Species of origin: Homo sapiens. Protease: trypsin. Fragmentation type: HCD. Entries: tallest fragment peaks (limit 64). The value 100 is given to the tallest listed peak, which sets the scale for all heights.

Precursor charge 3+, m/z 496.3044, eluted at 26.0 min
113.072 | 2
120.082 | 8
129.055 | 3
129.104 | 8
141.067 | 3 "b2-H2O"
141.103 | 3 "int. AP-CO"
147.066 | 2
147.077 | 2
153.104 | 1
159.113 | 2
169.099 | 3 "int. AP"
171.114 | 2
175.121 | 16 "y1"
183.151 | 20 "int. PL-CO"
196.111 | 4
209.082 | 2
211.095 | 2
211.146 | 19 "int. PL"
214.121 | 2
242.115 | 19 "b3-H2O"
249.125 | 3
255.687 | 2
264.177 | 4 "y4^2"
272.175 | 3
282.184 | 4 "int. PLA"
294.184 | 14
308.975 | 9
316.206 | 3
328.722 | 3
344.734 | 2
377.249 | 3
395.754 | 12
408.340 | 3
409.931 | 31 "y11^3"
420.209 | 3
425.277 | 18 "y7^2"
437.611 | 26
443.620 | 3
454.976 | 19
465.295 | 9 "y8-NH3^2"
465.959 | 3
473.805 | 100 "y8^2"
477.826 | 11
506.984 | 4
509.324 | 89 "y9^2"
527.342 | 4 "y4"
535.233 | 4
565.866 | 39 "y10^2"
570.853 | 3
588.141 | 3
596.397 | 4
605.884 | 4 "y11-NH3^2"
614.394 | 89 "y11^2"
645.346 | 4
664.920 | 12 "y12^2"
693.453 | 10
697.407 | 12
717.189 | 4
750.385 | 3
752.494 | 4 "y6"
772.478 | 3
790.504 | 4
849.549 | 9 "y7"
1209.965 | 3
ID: GTTPLAPPPKPVRR 0.99
Cleavages seen: 9 of 13 | From protein: RalBP1-associated Eps domain-containing protein 1 (REPS1, Q96D71) | Position in protein: 692-705 | Neutral mass: 1485.891 Da | Stretches of unproven order: G1-T2, P9-K10, P11-R13